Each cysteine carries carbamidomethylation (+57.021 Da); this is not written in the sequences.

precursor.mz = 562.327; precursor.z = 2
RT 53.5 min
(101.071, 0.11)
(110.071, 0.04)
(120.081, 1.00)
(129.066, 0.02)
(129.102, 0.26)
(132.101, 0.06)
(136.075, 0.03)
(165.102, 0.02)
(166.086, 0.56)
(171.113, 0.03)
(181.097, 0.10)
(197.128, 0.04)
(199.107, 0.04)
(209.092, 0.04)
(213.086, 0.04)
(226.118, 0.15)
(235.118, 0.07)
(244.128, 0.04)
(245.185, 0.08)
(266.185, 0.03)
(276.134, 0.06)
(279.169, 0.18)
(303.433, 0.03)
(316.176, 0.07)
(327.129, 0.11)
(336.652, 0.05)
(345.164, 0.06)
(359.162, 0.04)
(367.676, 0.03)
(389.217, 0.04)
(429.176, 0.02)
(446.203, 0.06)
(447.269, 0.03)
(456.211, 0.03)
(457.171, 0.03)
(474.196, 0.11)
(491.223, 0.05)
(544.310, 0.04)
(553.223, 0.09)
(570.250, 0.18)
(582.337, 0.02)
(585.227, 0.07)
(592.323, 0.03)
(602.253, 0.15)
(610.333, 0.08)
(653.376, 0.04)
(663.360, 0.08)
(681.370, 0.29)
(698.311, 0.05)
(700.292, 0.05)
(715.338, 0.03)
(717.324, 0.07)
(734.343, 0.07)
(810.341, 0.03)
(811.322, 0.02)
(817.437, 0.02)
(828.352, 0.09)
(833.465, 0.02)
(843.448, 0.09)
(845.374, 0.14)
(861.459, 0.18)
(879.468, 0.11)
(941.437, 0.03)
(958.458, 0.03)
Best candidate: HPVLYAPTIL
Match confidence: confident, 99%
Next best: none in contention
Elemental formula: C55H86N12O13 | Calculated mass: 1122.6437 Da | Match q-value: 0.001 | Neutral mass: 1122.639 Da | Specificity: one end was not made by the enzyme
Assigned peaks:
(101.071, 0.11) ?
(110.071, 0.04) imm. H
(120.081, 1.00) ?
(129.066, 0.02) ?
(129.102, 0.26) ?
(132.101, 0.06) y(1)
(136.075, 0.03) imm. Y
(165.102, 0.02) ?
(166.086, 0.56) ?
(171.113, 0.03) ?
(181.097, 0.10) ?
(197.128, 0.04) ?
(199.107, 0.04) ?
(209.092, 0.04) ?
(213.086, 0.04) ?
(226.118, 0.15) ?
(235.118, 0.07) b(2)
(244.128, 0.04) ?
(245.185, 0.08) y(2)
(266.185, 0.03) ?
(276.134, 0.06) ?
(279.169, 0.18) ?
(303.433, 0.03) ?
(316.176, 0.07) b(3)-H2O
(327.129, 0.11) ?
(336.652, 0.05) ?
(345.164, 0.06) ?
(359.162, 0.04) ?
(367.676, 0.03) ?
(389.217, 0.04) ?
(429.176, 0.02) ?
(446.203, 0.06) ?
(447.269, 0.03) b(4)
(456.211, 0.03) ?
(457.171, 0.03) ?
(474.196, 0.11) ?
(491.223, 0.05) ?
(544.310, 0.04) ?
(553.223, 0.09) ?
(570.250, 0.18) ?
(582.337, 0.02) a(5)
(585.227, 0.07) ?
(592.323, 0.03) b(5)-H2O
(602.253, 0.15) ?
(610.333, 0.08) b(5)
(653.376, 0.04) a(6)
(663.360, 0.08) b(6)-H2O
(681.370, 0.29) b(6)
(698.311, 0.05) ?
(700.292, 0.05) ?
(715.338, 0.03) ?
(717.324, 0.07) ?
(734.343, 0.07) ?
(810.341, 0.03) ?
(811.322, 0.02) ?
(817.437, 0.02) ?
(828.352, 0.09) ?
(833.465, 0.02) ?
(843.448, 0.09) ?
(845.374, 0.14) ?
(861.459, 0.18) b(8)-H2O
(879.468, 0.11) b(8)
(941.437, 0.03) ?
(958.458, 0.03) ?

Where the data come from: Enzyme used for proteolysis: trypsin. The instrument in this experiment was Q Exactive HF-X.